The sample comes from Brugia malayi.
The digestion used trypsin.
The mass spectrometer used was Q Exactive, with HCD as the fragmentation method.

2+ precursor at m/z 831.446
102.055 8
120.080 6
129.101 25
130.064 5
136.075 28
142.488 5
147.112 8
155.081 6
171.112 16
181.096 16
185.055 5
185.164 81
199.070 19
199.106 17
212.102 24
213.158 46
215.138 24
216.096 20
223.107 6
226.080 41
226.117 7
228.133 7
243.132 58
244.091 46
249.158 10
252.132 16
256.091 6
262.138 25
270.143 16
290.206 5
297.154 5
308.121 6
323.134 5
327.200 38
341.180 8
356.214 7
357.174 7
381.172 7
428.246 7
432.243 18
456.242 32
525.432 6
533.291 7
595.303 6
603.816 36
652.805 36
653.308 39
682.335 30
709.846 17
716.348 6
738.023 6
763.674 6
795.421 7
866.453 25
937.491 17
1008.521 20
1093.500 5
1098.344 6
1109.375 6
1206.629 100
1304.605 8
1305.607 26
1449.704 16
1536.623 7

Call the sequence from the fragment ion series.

Precursor at m/z 831.446 and 2+, hence neutral mass 1660.877 Da.

y series, C-terminal end first, starting from the mass of water plus a proton (19.018):
y1 147.112: +128.094 = K
y2 262.138: +115.026 = D
y4 432.243: +170.105 = a gap that may be A + V, or G + L/I (this step gives no order)
y5 595.303: +163.060 = Y
y6 682.335: +87.032 = S
y7 795.421: +113.086 = L/I
y8 866.453: +71.032 = A
y9 937.491: +71.038 = A
y10 1008.521: +71.030 = A
y12 1206.629: +198.108 = a gap that may be P + T (this step gives no order)
y14 1449.704: +243.075 = a gap that may be D + Q, or E + N (this step gives no order)
Between the last y ion and the whole peptide (MH+): 212.18 = a stretch that the mass alone does not identify

b ions, from the N-terminus, starting at a proton (1.007):
b2 213.158: +212.151 = a gap that may be L/I + V (this step gives no order)
b3 327.200: +114.042 = N
b4 456.242: +129.042 = E

Partial sequence: {212.151}NE{198.108}AAALSY{170.105}DK. L = Leu or Ile.

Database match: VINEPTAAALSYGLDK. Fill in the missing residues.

- VI: calculated 212.152, observed 212.151
- PT: calculated 198.100, observed 198.108
- GL: calculated 170.106, observed 170.105
The whole peptide comes to 1660.867 Da, against 1660.877 measured.

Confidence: 90%
Annotated peaks: 147.112 y1, 262.138 y2, 432.243 y4, 595.303 y5, 682.335 y6, 795.421 y7, 866.453 y8, 937.491 y9, 1008.521 y10, 1206.629 y12, 603.816 y12(2+), 1449.704 y14, 213.158 b2, 327.200 b3, 456.242 b4, 129.101 y1-18, 716.348 y14-18(2+), 185.164 a2, 428.246 a4, 171.112 internal GL, 181.096 internal PT-18, 199.106 internal PT, 216.096 internal NE-28, 226.080 internal NE-18, 228.133 internal IN, 244.091 internal NE, 252.132 internal PTA-18, 270.143 internal PTA, 308.121 internal SYG, 341.180 internal PTAA, 357.174 internal INE, 102.055 imm(E), 136.075 imm(Y)